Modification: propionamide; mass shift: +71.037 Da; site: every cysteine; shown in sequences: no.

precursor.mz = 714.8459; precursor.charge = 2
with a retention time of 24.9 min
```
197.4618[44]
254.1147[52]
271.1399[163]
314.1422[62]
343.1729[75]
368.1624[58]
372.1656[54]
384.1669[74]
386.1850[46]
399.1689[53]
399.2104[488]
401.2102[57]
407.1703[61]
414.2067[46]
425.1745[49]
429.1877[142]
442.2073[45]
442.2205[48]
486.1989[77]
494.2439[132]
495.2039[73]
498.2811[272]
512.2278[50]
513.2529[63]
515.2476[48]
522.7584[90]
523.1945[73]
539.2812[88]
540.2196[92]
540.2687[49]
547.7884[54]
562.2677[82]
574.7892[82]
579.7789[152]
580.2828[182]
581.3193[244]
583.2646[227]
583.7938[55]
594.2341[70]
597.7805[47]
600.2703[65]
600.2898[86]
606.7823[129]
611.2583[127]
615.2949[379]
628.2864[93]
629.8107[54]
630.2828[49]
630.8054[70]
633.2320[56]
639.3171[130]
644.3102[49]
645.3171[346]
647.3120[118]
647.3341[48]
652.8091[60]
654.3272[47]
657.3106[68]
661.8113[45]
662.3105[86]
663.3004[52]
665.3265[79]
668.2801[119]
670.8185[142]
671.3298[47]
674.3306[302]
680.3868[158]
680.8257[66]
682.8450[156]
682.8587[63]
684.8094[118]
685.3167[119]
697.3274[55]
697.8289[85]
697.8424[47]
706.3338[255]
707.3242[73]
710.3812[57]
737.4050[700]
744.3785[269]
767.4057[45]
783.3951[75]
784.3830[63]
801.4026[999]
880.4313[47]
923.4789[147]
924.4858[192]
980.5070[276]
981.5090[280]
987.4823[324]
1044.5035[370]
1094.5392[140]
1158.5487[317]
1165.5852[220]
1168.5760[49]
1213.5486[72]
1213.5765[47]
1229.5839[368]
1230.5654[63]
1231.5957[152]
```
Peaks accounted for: 399.21 -> y3 +SHR; 498.28 -> y4 +V; 645.32 -> y5 +M(+15.99); 744.38 -> y6 +V; 801.40 -> y7 +G; 401.21 -> y7^2; 987.48 -> y8 +W; 494.24 -> y8^2; 1044.50 -> y9 +G; 522.76 -> y9^2; 1158.55 -> y10 +N; 579.78 -> y10^2; 1229.58 -> y11 +A; 615.29 -> y11^2; 271.14 -> b3 +AQA; 442.21 -> b5 +NG; 628.29 -> b6 +W; 685.32 -> b7 +G; 784.38 -> b8 +V; 581.32 -> y5-CH4SO; 680.39 -> y6-CH4SO; 737.41 -> y7-CH4SO; 783.40 -> y7-H2O; 980.51 -> y9-CH4SO; 1165.59 -> y11-CH4SO; 606.78 -> y11-NH3^2; 670.82 -> y12-NH3^2; 254.11 -> b3-NH3; 368.16 -> b4-NH3; 425.17 -> b5-NH3; 611.26 -> b6-NH3; 668.28 -> b7-NH3; 414.21 -> a5; 600.29 -> a6; 657.31 -> a7; 682.85 -> precursor-CH4SO^2; 706.33 -> precursor-NH3^2; 429.19 -> int. ANGW; 580.28 -> y10^2 iso1; 981.51 -> y9-CH4SO iso1
Matches:
1. AQANGWGVM(+15.99)VSHR: confident, 99%
Modified residues: oxidation on M9; Elemental formula: C60H93N21O18S; Precursor mass error: +3.1 ppm; Matched intensity: 65%; Bonds covered: 9 of 12; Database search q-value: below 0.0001; Organism: Homo sapiens; Observed mass: 1427.677 Da; Specificity: one end was not made by the enzyme

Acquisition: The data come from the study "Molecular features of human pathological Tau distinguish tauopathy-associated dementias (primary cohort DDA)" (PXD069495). The sample analysed here came from Homo sapiens. Experimental condition: material: cerebral cortex; clinical group: chronic traumatic encephalopathy; extract: sarkosyl-insoluble fraction. The digest was prepared with trypsin. MS/MS acquired on timsTOF Pro.